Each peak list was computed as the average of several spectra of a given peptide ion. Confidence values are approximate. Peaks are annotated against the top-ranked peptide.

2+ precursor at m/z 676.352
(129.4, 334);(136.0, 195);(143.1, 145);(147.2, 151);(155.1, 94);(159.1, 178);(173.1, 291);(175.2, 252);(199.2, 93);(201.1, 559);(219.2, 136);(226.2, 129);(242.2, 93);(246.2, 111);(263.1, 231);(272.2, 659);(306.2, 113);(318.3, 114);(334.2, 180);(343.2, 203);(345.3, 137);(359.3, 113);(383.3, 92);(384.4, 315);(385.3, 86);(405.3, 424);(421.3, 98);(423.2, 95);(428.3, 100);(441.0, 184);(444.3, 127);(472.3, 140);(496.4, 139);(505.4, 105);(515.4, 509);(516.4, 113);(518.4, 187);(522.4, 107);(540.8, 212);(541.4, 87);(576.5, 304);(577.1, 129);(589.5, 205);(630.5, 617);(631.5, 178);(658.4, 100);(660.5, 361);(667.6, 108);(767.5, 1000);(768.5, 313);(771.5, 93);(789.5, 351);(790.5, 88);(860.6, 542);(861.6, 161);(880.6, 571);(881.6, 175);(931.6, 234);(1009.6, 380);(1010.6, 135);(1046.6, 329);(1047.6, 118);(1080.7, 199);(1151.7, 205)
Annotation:
y1 175.2
y2 246.2
y3 345.3
y4 444.3
y5 515.4
y6 630.5
y7 767.5
y7^2+ 384.4
y8 880.6
y8^2+ 441.0
y9 1009.6
y9^2+ 505.4
y10 1080.7
y11 1151.7
y11^2+ 576.5
b2 201.1
b3 272.2
b4 343.2
b5 472.3
b12^2+ 589.5
a2 173.1
parent-H2O^2+ 667.6
y5 iso1 516.4
y6 iso1 631.5
y7 iso1 768.5
y8 iso1 881.6
y9 iso1 1010.6
Peptide: AEAAELHDAVVAR
Conf.: 99%
Other possibilities: -
Modifications: none; Molecular formula: C57H94N18O20; Cleavages seen: 11 of 12

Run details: Sample source (organism): Zea mays. Fragmentation mode: HCD. Fragment tolerance: 0.5 m/z.